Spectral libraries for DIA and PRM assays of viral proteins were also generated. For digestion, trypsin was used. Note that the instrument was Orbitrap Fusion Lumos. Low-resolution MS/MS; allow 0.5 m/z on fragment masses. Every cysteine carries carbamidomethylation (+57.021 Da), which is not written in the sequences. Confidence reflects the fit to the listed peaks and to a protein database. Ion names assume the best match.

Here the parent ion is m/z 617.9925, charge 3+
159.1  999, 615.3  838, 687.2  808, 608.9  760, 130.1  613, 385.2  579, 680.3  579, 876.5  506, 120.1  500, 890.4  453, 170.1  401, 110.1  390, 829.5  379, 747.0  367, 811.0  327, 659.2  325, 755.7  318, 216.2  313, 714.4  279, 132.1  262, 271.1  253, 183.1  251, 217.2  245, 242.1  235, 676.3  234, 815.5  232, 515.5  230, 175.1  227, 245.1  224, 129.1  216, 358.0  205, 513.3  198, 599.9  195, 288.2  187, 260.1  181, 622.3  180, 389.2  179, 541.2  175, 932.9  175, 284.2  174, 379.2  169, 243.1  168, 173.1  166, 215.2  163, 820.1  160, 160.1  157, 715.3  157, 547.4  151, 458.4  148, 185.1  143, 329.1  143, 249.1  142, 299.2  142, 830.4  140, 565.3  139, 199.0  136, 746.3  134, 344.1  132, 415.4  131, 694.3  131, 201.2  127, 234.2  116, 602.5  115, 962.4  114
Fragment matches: y_2 +HK = 284.2, y_5 +PSF = 615.3, y_7 +SL = 815.5, y_8 +F = 962.4, y_11²⁺ +APL = 622.3, b_3²⁺ +KSE = 173.1, b_6 +TYA = 680.3, b_7²⁺ +P = 389.2, b_8 +L = 890.4, y_1-NH3 = 130.1, b_2-NH3 = 199.0, b_2 or y_3²⁺ = 216.2, immonium H = 110.1, immonium F = 120.1
Interpretation: KSETYAPLFSLPSFHK, 0.99
Mods: none; Mass error: -0.5 ppm; Share of listed intensity explained: 28%; Cleavages seen: 8 of 15; Neutral mass: 1850.956 Da; Order not fixed by the main ion series: K1-E3, T4-Y5, S10-L11, P12-F14, H15-K16